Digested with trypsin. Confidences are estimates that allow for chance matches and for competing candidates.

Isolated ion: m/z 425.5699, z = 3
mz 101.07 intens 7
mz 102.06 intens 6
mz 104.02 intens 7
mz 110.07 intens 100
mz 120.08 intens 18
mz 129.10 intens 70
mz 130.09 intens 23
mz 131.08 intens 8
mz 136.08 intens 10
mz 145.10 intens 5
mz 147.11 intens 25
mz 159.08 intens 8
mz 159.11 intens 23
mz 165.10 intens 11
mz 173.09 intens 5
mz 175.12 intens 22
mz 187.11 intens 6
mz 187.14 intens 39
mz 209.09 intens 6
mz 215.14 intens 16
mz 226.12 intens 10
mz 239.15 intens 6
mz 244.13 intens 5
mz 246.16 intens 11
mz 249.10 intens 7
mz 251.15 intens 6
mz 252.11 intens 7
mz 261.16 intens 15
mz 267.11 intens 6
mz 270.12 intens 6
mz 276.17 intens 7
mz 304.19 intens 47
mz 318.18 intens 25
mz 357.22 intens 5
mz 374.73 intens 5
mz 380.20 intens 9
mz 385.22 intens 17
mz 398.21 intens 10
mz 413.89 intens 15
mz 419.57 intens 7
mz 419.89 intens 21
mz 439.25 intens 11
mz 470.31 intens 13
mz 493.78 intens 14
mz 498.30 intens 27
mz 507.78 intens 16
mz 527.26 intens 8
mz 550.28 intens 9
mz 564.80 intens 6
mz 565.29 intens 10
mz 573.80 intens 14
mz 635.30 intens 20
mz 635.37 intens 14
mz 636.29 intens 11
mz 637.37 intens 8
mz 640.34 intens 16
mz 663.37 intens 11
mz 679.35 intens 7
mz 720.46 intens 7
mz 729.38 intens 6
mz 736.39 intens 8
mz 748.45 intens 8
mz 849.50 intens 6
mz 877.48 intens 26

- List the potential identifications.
  #1 VREIHLEHNK (prob. 0.99)

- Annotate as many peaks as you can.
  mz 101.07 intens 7 ?
mz 102.06 intens 6 imm. E
mz 104.02 intens 7 ?
mz 110.07 intens 100 imm. H
mz 120.08 intens 18 b2-NH3 2+
mz 129.10 intens 70 y1-H2O
mz 130.09 intens 23 y1-NH3
mz 131.08 intens 8 y2 2+
mz 136.08 intens 10 ?
mz 145.10 intens 5 ?
mz 147.11 intens 25 y1
mz 159.08 intens 8 ?
mz 159.11 intens 23 ?
mz 165.10 intens 11 ?
mz 173.09 intens 5 ?
mz 175.12 intens 22 ?
mz 187.11 intens 6 ?
mz 187.14 intens 39 ?
mz 209.09 intens 6 ?
mz 215.14 intens 16 ?
mz 226.12 intens 10 ?
mz 239.15 intens 6 b2-NH3
mz 244.13 intens 5 y2-NH3
mz 246.16 intens 11 ?
mz 249.10 intens 7 int. EH-H2O
mz 251.15 intens 6 int. IH
mz 252.11 intens 7 int. HN
mz 261.16 intens 15 y2
mz 267.11 intens 6 int. EH
mz 270.12 intens 6 ?
mz 276.17 intens 7 ?
mz 304.19 intens 47 ?
mz 318.18 intens 25 b5 2+
mz 357.22 intens 5 a3
mz 374.73 intens 5 b6 2+
mz 380.20 intens 9 y6-H2O 2+
mz 385.22 intens 17 b3
mz 398.21 intens 10 y3
mz 413.89 intens 15 ?
mz 419.57 intens 7 prec-H2O 3+
mz 419.89 intens 21 prec-NH3 3+
mz 439.25 intens 11 b7 2+
mz 470.31 intens 13 a4
mz 493.78 intens 14 ?
mz 498.30 intens 27 b4
mz 507.78 intens 16 b8 2+
mz 527.26 intens 8 y4
mz 550.28 intens 9 ?
mz 564.80 intens 6 b9 2+
mz 565.29 intens 10 ?
mz 573.80 intens 14 ?
mz 635.30 intens 20 ?
mz 635.37 intens 14 b5
mz 636.29 intens 11 ?
mz 637.37 intens 8 ?
mz 640.34 intens 16 y5
mz 663.37 intens 11 ?
mz 679.35 intens 7 ?
mz 720.46 intens 7 ?
mz 729.38 intens 6 ?
mz 736.39 intens 8 ?
mz 748.45 intens 8 b6
mz 849.50 intens 6 a7
mz 877.48 intens 26 b7

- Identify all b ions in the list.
  b3, b4, b5, b6, b7, b8 and b9.